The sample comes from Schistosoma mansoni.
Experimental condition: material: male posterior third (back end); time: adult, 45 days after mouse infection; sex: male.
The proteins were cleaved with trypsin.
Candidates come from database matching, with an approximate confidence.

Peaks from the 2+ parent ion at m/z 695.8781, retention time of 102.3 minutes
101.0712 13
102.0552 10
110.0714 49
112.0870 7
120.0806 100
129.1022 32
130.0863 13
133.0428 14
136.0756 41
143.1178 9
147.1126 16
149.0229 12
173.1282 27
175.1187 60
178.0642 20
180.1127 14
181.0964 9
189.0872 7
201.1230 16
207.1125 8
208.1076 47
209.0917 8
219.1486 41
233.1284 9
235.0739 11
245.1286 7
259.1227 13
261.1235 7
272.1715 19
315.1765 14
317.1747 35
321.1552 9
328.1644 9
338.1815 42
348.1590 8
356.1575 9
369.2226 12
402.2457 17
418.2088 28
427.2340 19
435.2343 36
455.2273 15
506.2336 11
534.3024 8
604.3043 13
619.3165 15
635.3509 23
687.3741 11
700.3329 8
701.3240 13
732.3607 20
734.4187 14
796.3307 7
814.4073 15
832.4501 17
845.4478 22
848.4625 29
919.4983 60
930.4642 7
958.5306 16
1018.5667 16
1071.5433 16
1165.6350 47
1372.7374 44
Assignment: QPFVANVTVPYR
Reliability: 99%
PTMs: none; Formula: C65H99N17O17; Calculated monoisotopic mass: 1389.7405 Da; Share of listed intensity explained: 51%; Bond coverage: 10 of 11
Fragment annotation: y1+ +R 175.1187; y2+ +Y 338.1815; y3+ +P 435.2343; y4+ +V 534.3024; y5+ +T 635.3509; y6+ +V 734.4187; y7+ +N 848.4625; y8+ +A 919.4983; y9+ +V 1018.5667; y10+ +F 1165.6350; y2-NH3+ 321.1552; y3-NH3+ 418.2088; b2-H2O+ 208.1076; b2-NH3+ 209.0917; b3-NH3+ 356.1575; b4-NH3+ 455.2273; a1+ 101.0712; internal VT-CO 173.1282; internal VT 201.1230; internal PY-CO 233.1284; internal PF 245.1286; internal PY 261.1235; imm R-NH3 112.0870; imm F 120.0806; imm Y 136.0756